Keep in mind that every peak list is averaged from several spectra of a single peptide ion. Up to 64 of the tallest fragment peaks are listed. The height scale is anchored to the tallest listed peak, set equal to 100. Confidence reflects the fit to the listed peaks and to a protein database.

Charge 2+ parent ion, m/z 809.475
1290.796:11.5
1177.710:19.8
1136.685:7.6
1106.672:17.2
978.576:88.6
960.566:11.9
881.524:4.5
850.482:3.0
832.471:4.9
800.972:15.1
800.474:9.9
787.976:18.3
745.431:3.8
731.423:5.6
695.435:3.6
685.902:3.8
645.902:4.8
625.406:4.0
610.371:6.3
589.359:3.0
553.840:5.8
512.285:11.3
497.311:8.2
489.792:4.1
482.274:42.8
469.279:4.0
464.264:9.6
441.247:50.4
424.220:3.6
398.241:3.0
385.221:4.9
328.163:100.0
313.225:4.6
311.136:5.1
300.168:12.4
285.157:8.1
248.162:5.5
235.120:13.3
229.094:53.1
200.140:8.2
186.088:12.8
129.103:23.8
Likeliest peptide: (carb)-GQVLAKPGTIKPHTK (99%)
Modifications: carbamylation on the N-terminus | Chemical formula: C72H124N22O20 | Calculated monoisotopic mass: 1616.9362 Da | Explained intensity: 89% | Cleavages seen: 10 of 14
Ions assigned: {"y1-H2O": 129.10, "int. AK": 200.14, "b2": 229.09, "int. PH": 235.12, "y2": 248.16, "a3": 300.17, "b3-NH3": 311.14, "int. LAK": 313.23, "b3": 328.16, "y3": 385.22, "b4-NH3": 424.22, "b4": 441.25, "y4-H2O": 464.26, "y4": 482.27, "y9^2+": 489.79, "int. PGTIK": 497.31, "b5": 512.29, "y10^2+": 553.84, "y11^2+": 589.36, "y5": 610.37, "y12^2+": 645.90, "b13^2+": 685.90, "y13^2+": 695.44, "precursor-H2O^2+": 800.47, "precursor-NH3^2+": 800.97, "y8": 881.52, "y9-H2O": 960.57, "y9": 978.58, "y10": 1106.67, "b11": 1136.69, "y11": 1177.71, "y12": 1290.80}

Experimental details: The sample under study is from Escherichia coli. Fragmentation method: HCD.